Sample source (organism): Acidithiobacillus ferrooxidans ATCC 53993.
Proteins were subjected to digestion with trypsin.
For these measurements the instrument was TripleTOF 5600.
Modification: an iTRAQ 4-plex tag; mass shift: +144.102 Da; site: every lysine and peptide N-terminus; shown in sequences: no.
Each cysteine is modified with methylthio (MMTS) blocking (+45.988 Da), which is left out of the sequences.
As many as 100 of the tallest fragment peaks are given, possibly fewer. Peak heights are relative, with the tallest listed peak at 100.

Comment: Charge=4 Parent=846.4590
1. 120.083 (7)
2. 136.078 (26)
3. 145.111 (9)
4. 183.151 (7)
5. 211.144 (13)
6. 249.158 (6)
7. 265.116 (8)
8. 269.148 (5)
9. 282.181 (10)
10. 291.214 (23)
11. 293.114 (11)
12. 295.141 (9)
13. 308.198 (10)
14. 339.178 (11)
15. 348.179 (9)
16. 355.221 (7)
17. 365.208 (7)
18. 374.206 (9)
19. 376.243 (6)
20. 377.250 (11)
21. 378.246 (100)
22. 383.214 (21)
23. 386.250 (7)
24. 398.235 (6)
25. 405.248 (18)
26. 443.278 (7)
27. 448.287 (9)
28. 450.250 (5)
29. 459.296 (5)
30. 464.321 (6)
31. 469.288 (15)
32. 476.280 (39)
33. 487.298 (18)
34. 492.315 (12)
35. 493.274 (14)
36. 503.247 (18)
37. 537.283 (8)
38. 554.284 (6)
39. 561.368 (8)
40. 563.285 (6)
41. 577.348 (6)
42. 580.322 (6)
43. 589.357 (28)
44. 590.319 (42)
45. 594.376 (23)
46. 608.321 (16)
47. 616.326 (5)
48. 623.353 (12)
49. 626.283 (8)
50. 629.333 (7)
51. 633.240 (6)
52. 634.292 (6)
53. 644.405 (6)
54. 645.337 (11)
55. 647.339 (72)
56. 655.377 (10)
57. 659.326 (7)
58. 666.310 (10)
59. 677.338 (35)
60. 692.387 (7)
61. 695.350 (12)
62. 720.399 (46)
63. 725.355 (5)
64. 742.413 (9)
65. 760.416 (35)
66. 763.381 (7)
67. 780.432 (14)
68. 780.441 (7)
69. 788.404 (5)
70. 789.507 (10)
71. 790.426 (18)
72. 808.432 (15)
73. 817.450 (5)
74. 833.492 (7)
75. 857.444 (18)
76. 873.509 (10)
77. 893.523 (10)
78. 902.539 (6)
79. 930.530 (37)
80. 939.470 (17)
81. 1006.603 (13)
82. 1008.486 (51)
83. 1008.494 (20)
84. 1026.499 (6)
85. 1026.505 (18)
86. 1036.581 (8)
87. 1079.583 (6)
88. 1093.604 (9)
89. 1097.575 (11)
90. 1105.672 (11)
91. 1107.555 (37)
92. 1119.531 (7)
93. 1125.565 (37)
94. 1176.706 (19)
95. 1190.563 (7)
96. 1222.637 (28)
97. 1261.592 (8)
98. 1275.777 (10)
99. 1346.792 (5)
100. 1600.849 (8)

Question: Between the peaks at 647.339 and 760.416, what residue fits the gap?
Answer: The gap equals 113.077 and corresponds to leucine or isoleucine (L/I), which has a residue mass of 113.084.

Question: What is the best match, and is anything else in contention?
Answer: THPGASIMSVPPPIAIMPLYEYLLGPDSK
P(correct): 99%

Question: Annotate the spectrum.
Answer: 378.246 [y_2], 647.339 [y_5], 590.319 [y_4], 476.280 [int(PPPIA)], 1125.565 [b_10], 1107.555 [b_10-H2O], 677.338 [b_6-H2O], 760.416 [y_6], 1222.637 [b_11], 136.078 [immonium Y], 291.214 [y_1], 383.214 [b_2], 1008.494 [b_9-H2O], 1026.505 [b_9], 405.248 [int(PPPI)], 790.426 [b_7-H2O], 503.247 [int(PLYE)], 939.470 [b_8], 608.321 [b_5], 808.432 [b_7], 493.274 [y_3], 211.144 [int(PI)], 492.315 [int(PPIAI)], 695.350 [b_6], 623.353 [int(PPIAIM)], 1097.575 [a_10], 339.178 [b_6-H2O(2+)], 666.310 [int(PLYEY)], 873.509 [y_7], 348.179 [b_6(2+)], 742.413 [y_6-H2O], 374.206 [int(PLY)], 537.283 [b_4], 1600.849 [b_15], 1036.581 [y_8], 780.441 [a_7], 629.333 [y_5-H2O], 365.208 [b_2-H2O], 355.221 [a_2], 554.284 [b_10-H2O(2+)], 580.322 [a_5], 563.285 [b_10(2+)], 269.148 [b_4(2+)]

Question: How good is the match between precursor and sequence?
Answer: Expected m/z 846.4563; deviation +3.2 ppm.

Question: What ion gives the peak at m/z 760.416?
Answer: m/z 760.416 corresponds to y_6, i.e. the last 6 residues (LGPDSK), charge 1+.